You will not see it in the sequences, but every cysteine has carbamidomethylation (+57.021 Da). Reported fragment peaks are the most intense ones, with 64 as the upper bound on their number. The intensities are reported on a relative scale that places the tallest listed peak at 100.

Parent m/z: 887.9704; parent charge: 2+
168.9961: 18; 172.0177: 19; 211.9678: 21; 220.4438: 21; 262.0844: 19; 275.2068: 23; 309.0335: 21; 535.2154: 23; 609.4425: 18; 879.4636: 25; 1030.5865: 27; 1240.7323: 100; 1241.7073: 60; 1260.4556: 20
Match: TAM[Oxidation]NTPIQGSAADIIKK
Reliability: low
Neutral mass: 1773.926 Da
Peak labels: 262.0844 = internal-M[Oxidation]N, 275.2068 = y2, 535.2154 = b5, 879.4636 = p-NH3++, 1030.5865 = y10, 1240.7323 = y12

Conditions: The sample originates from Bacillus atrophaeus ATCC 9372. Sample conditions: strain: ATCC 9372; material: spores; extract: SDS-PAGE single band, trypsin digest. Protein cleavage by trypsin. Instrument: Q Exactive HF.